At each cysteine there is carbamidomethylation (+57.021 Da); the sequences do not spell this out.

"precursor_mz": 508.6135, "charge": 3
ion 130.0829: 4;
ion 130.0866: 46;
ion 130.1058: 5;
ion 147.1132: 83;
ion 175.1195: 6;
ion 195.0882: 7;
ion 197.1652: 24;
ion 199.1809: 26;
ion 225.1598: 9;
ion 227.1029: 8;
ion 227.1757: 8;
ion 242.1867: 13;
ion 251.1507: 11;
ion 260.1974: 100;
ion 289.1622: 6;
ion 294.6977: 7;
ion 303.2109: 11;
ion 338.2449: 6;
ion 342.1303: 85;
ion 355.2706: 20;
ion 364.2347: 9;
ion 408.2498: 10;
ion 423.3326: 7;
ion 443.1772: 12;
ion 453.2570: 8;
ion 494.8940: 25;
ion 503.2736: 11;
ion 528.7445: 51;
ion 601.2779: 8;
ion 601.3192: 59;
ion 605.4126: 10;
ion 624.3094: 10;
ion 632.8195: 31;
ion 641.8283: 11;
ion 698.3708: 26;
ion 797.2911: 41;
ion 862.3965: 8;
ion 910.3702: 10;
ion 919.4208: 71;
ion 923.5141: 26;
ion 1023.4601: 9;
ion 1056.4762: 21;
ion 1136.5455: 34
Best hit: KLIIHGCTPEDIK
Probability: 99%
Modifications: only the fixed ones
Calculated monoisotopic mass: 1522.8177 Da
Precursor error: +0.6 ppm
Matched intensity: 80%
Protein match: Titin (Ttn, A2ASS6)
Taxon: Mus musculus
Observed mass: 1522.819 Da
Residues the ladder does not order: C7-T8, P9-D11
Annotation:
ion 130.0829: 4 unassigned;
ion 130.0866: 46 y1-NH3;
ion 130.1058: 5 unassigned;
ion 147.1132: 83 y1;
ion 175.1195: 6 unassigned;
ion 195.0882: 7 internal HG;
ion 197.1652: 24 unassigned;
ion 199.1809: 26 internal LI-CO;
ion 225.1598: 9 b2-NH3;
ion 227.1029: 8 internal PE;
ion 227.1757: 8 internal LI;
ion 242.1867: 13 b2;
ion 251.1507: 11 internal IH;
ion 260.1974: 100 y2;
ion 289.1622: 6 unassigned;
ion 294.6977: 7 b5-NH3 2+;
ion 303.2109: 11 b5 2+;
ion 338.2449: 6 b3-NH3;
ion 342.1303: 85 internal PED;
ion 355.2706: 20 b3;
ion 364.2347: 9 internal IIH;
ion 408.2498: 10 unassigned;
ion 423.3326: 7 unassigned;
ion 443.1772: 12 internal TPED;
ion 453.2570: 8 b8-H2O 2+;
ion 494.8940: 25 unassigned;
ion 503.2736: 11 unassigned;
ion 528.7445: 51 y9 2+;
ion 601.2779: 8 unassigned;
ion 601.3192: 59 y5;
ion 605.4126: 10 b5;
ion 624.3094: 10 b11-NH3 2+;
ion 632.8195: 31 b11 2+;
ion 641.8283: 11 y11 2+;
ion 698.3708: 26 y12 2+;
ion 797.2911: 41 unassigned;
ion 862.3965: 8 y7;
ion 910.3702: 10 unassigned;
ion 919.4208: 71 y8;
ion 923.5141: 26 b8;
ion 1023.4601: 9 unassigned;
ion 1056.4762: 21 y9;
ion 1136.5455: 34 unassigned

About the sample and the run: The specimen is from Mus musculus. Sample conditions: material: soleus muscle fiber sarcoplasm, laser-microdissected; extract: tryptic digest. Protein cleavage by trypsin. Mass spectrometer used: Q Exactive.